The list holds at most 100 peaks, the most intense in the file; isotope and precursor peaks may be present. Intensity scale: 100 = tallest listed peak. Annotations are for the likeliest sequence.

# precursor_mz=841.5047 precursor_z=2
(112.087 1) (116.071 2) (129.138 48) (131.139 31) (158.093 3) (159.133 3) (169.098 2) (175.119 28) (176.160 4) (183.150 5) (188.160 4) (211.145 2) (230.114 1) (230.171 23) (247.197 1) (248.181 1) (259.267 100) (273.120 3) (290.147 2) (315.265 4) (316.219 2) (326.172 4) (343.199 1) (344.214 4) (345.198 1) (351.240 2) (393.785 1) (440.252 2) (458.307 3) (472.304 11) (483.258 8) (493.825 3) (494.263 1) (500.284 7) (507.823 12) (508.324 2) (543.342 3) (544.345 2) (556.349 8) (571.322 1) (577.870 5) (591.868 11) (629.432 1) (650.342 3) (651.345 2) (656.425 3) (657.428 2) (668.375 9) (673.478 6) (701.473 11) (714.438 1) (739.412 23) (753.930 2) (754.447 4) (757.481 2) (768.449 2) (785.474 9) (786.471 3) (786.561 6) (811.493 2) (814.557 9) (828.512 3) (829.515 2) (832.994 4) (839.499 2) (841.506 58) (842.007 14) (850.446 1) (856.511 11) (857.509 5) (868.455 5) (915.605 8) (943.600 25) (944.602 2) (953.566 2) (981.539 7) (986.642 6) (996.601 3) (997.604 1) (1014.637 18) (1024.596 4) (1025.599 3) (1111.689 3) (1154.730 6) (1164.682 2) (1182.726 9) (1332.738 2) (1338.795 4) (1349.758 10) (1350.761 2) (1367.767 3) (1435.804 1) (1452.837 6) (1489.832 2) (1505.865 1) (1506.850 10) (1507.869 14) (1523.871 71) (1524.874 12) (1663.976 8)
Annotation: 112.09 imm. R-NH3; 129.14 tag reporter; 131.14 tag reporter; 158.09 y1-NH3; 175.12 y1; 230.17 intact tag; 273.12 y2-NH3; 290.15 y2; 316.22 a1; 326.17 int(PID); 344.21 b1; 483.26 y4-NH3; 494.26 int(PAPID); 500.28 y4; 507.82 b5++; 508.32 b5++ iso1; 556.35 b6++; 571.32 y5; 591.87 b7++; 668.38 y6; 673.48 a2; 701.47 b2; 739.41 y7; 754.45 b10++; 786.56 a3; 814.56 b3; 832.99 precursor-NH3++; 841.51 precursor++; 842.01 precursor++ iso1; 850.45 y8-H2O; 868.46 y8; 915.61 a4; 943.60 b4; 944.60 b4 iso1; 981.54 y9; 986.64 a5; 1014.64 b5; 1111.69 b6; 1154.73 a7; 1182.73 b7; 1338.80 y10
Match: (tmt)-NK(tmt)LEAPAPIDR (0.99)
Mods: a TMT 6/10/11-plex tag on the N-terminus and a TMT 6/10/11-plex tag on K2; Formula: C69[13C]8H130N18[15N]2O21; Theoretical neutral mass: 1680.9928 Da; Precursor mass error: +1.2 ppm; Intensity explained: 53%; Backbone bonds with an ion: 9 of 10; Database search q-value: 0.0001; Order not shown by the fragments: P8-I9

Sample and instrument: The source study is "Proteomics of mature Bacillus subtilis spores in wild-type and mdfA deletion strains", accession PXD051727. This sample is of Bacillus subtilis PY79 origin. The sample: strain: PY79; material: mature spores; extract: high pH reversed-phase peptide fraction; fraction: 4. Proteins were proteolysed with trypsin. For these measurements the instrument was Orbitrap Fusion.